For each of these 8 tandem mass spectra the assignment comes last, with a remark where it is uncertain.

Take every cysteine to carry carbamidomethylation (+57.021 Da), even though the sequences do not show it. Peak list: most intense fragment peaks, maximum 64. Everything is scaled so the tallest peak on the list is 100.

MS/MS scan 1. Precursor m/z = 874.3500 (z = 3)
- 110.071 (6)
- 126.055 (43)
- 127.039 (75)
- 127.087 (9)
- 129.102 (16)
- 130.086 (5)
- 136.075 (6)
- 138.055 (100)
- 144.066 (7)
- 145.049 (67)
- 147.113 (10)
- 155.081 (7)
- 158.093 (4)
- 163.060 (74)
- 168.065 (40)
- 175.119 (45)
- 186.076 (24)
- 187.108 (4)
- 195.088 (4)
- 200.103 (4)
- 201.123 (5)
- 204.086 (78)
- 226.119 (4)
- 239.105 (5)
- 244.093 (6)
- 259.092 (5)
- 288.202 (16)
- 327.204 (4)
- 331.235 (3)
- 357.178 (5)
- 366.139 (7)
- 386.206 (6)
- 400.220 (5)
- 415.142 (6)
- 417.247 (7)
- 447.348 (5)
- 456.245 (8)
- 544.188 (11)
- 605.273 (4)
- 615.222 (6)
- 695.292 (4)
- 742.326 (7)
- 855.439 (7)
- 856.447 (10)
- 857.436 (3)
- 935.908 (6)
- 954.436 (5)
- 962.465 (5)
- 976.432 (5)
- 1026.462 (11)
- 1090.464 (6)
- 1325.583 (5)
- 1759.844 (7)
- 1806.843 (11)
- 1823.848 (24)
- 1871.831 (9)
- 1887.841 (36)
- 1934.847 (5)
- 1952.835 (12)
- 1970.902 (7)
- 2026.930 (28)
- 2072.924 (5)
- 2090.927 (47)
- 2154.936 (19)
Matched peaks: none
Putative IDs: unassigned
Measured neutral mass: 2620.028 Da

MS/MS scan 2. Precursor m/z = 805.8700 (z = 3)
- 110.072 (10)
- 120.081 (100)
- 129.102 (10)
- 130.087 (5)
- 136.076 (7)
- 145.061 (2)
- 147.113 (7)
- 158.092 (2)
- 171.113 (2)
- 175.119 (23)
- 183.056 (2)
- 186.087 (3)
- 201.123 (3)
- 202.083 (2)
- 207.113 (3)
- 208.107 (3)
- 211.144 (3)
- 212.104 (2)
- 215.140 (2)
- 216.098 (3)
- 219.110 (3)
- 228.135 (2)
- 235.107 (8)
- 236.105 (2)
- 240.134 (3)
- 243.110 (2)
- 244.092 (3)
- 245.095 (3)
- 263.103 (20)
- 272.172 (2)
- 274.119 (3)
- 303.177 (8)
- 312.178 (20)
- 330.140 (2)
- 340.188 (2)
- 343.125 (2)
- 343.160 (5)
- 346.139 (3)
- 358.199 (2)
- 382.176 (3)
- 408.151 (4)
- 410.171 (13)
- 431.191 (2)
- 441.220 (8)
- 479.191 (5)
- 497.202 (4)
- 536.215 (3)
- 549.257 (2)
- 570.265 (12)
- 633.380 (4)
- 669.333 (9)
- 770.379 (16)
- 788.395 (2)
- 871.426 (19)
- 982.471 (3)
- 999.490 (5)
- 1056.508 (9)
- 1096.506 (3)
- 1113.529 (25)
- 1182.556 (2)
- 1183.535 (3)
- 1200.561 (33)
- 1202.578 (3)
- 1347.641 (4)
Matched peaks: none
Putative IDs: unidentified
Measured neutral mass: 2414.588 Da

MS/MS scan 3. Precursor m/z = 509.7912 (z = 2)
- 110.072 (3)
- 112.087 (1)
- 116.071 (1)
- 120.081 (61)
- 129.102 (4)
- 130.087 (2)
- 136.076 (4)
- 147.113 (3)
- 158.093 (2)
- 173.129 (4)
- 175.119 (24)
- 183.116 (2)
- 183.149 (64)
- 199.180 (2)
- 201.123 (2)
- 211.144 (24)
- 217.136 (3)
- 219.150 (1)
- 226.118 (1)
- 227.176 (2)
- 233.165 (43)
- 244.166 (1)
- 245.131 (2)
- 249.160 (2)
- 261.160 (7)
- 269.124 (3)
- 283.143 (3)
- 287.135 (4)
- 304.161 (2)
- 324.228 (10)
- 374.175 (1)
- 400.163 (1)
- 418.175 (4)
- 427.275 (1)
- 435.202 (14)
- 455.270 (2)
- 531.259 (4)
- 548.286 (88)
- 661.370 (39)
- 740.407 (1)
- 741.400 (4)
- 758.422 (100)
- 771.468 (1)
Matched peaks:
175.119 y1 +R
304.161 y2 +E
435.202 y3 +M
548.286 y4 +L
661.370 y5 +I
758.422 y6 +P
261.160 b2 +LF
158.093 y1-NH3
287.135 y2-NH3
418.175 y3-NH3
531.259 y4-NH3
740.407 y6-H2O
741.400 y6-NH3
233.165 a2
183.149 internal PI-CO
199.180 internal IL-CO
211.144 internal PI
217.136 internal LM-CO
227.176 internal IL
245.131 internal LM
324.228 internal PIL
374.175 internal LME
455.270 internal PILM
112.087 immonium R-NH3
120.081 immonium F
Putative IDs:
* LFPILMER - 0.98
Molecular formula: C48H79N11O11S | Calculated mass: 1017.5681 Da | Error: -0.3 ppm | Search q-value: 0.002 | Measured neutral mass: 1017.568 Da

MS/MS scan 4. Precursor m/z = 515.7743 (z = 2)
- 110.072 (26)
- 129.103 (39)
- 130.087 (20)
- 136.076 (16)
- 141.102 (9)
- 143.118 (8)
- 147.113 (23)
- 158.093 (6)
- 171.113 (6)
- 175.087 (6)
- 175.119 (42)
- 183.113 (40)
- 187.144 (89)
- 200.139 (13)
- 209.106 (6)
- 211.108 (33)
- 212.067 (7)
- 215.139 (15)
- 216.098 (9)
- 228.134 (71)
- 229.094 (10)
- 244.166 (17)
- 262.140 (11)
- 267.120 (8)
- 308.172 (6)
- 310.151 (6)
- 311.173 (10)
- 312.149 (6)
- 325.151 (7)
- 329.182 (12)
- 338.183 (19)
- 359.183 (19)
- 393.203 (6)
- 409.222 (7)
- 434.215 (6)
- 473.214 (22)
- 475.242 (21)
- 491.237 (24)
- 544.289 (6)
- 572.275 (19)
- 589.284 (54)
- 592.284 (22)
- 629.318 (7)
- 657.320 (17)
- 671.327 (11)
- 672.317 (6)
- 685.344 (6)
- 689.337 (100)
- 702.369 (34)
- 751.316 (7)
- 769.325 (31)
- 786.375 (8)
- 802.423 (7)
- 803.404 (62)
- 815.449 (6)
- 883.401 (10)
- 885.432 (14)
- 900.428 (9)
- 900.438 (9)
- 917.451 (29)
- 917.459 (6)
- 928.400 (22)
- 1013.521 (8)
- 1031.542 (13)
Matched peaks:
175.119 y1 +R
338.183 y2 +Y
475.242 y3 +H
589.284 y4 +N
702.369 y5 +L
917.459 y7 +NT
228.134 b2 +LN
329.182 b3 +T
158.093 y1-NH3
685.344 y5-NH3
393.203 y6-H2O++
900.428 y7-NH3
211.108 b2-NH3
311.173 b3-H2O
200.139 a2
110.072 immonium H
136.076 immonium Y
Putative IDs:
* LNTLNHYR - 0.99
Molecular formula: C45H71N15O13 | Calculated mass: 1029.5356 Da | Error: -1.5 ppm | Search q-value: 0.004 | Measured neutral mass: 1029.534 Da

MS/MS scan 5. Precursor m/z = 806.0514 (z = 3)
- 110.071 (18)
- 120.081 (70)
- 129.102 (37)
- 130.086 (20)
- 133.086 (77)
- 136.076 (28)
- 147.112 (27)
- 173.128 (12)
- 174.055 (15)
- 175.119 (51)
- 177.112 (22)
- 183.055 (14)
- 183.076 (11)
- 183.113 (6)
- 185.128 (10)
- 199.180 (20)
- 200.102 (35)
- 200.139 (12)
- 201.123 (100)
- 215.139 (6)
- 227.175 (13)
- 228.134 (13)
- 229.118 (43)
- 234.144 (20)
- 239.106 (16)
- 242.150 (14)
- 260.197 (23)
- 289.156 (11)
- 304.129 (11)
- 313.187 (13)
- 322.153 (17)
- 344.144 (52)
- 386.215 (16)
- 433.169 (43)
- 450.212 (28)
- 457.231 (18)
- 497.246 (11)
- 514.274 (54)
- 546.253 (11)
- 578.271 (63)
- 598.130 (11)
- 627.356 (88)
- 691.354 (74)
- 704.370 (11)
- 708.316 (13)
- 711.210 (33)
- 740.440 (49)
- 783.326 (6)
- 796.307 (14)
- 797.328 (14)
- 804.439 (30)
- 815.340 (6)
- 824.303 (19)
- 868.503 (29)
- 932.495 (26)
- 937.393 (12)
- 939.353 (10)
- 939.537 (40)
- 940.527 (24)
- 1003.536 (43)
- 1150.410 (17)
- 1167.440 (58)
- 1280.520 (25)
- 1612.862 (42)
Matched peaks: none
Putative IDs: no confident match
Measured neutral mass: 2415.132 Da

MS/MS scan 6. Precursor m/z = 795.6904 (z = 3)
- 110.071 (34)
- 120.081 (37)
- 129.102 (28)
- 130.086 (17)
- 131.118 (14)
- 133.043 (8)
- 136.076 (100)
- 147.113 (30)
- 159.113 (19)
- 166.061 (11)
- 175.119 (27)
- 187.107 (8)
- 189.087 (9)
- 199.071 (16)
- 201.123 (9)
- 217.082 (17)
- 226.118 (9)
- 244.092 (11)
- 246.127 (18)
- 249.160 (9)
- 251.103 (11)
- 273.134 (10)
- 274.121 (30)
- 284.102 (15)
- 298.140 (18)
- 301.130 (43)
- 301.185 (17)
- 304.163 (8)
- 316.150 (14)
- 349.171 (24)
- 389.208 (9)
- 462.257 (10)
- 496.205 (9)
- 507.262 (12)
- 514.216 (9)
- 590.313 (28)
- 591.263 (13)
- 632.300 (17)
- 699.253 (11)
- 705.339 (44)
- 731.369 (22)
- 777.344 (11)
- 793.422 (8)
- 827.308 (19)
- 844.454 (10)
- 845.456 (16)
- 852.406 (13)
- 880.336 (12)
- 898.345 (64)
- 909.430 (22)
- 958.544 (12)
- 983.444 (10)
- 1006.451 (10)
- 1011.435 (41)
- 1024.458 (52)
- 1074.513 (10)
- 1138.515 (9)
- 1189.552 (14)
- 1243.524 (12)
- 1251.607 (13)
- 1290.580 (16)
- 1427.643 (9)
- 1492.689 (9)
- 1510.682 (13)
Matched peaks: none
Putative IDs: no reliable match
Measured neutral mass: 2384.049 Da

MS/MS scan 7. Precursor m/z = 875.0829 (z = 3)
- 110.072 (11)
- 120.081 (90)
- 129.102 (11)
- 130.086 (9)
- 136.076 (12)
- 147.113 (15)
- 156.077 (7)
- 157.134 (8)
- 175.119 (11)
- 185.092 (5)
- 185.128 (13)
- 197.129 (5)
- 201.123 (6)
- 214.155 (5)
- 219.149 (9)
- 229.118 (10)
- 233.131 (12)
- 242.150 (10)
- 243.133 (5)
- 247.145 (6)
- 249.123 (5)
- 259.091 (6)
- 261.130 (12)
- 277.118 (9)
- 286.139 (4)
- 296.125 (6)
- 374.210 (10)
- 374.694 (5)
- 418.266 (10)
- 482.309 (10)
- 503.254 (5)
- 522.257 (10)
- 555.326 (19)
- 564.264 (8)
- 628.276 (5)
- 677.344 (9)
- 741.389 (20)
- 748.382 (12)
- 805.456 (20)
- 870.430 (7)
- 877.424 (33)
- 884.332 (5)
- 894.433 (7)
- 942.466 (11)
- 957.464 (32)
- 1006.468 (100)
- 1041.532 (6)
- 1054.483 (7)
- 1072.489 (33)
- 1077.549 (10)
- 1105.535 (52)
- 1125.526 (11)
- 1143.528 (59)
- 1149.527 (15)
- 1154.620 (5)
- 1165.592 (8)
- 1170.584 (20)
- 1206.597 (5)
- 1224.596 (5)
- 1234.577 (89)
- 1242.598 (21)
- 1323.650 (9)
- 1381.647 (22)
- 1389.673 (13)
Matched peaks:
147.113 y1 +K
418.266 y4 +GTL
555.326 y5 +H
741.389 y7 +GE
870.430 y8 +E
957.464 y9 +S
1072.489 y10 +D
1143.528 y11 +A
1242.598 y12 +V
1389.673 y13 +F
564.264 b4
677.344 b5 +L
748.382 b6 +A
374.694 b6++
877.424 b7 +E
1006.468 b8 +E
1105.535 b9 +V
1234.577 b10 +E
1381.647 b11 +F
129.102 y1-H2O
130.086 y1-NH3
201.123 y4-NH3++
1054.483 y10-H2O
1125.526 y11-H2O
1224.596 y12-H2O
942.466 b8-CH4SO
1041.532 b9-CH4SO
1170.584 b10-CH4SO
157.134 internal LA-CO
185.128 internal LA
219.149 internal FV-CO
229.118 internal EV
247.145 internal FV
249.123 internal EF-CO
259.091 internal EE
277.118 internal EF
286.139 internal VAD
110.072 immonium H
120.081 immonium F
136.076 immonium Y
Putative IDs:
* RPYM[Oxidation]LAEEVEFVADSEGEHGTLK - 0.99
Molecular formula: C114H175N29O40S | Calculated mass: 2622.2272 Da | Error: -0.1 ppm | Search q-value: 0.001 | From protein: Pre-rRNA-processing protein TSR1 homolog (LOC118262148, A0A9R0E2N4) | Position in protein: 249-271 | Measured neutral mass: 2622.227 Da

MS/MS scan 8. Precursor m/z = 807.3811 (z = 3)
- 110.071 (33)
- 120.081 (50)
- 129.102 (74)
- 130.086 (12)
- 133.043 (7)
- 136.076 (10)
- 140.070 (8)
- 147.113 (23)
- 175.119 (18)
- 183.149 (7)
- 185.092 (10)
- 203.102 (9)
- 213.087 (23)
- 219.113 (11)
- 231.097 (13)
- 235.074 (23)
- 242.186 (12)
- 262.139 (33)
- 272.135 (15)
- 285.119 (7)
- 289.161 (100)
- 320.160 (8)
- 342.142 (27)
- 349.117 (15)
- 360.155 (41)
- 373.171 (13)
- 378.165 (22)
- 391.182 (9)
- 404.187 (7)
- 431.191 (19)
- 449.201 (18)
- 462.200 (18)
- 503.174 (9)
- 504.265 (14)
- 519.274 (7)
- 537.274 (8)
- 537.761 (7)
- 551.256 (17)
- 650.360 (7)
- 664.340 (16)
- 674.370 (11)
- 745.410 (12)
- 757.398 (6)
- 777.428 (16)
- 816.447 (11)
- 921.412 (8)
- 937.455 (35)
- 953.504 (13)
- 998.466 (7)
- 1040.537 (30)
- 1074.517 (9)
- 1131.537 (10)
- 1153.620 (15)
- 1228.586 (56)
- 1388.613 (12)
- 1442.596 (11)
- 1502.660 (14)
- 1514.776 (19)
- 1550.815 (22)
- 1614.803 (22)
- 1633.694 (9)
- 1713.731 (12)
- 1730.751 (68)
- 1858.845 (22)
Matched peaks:
175.119 y1 +R
289.161 y2 +N
404.187 y3 +D
551.256 y4 +F
664.340 y5 +I
777.428 y6 +L
937.455 y7 +C
1074.517 y8 +H
537.761 y8++
1131.537 y9 +G
1228.586 y10 +P
1388.613 y11 +C
1502.660 y12 +N
1633.694 y13 +M
1730.751 y14 +P
1858.845 y15 +K
231.097 b2 +ET
378.165 b3 +F
449.201 b4 +A
272.135 y2-NH3
1713.731 y14-NH3
921.412 y15-NH3++
213.087 b2-H2O
360.155 b3-H2O
431.191 b4-H2O
203.102 a2
219.113 internal FA
242.186 internal LK
320.160 internal TFA
503.174 internal PMNC
110.071 immonium H
120.081 immonium F
133.043 immonium C(cam)
Putative IDs:
* ETFALKPMNCPGHCLIFDNR - 0.50
* ETFALKPMNCPGHCLLFDNR - 0.50
Measured neutral mass: 2419.121 Da

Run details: Organisms in this study: Spodoptera frugiperda and Trichoplusia ni. The proteins had been digested by trypsin. Fragment m/z values are singly charged equivalents where a charge could be assigned, and as recorded otherwise.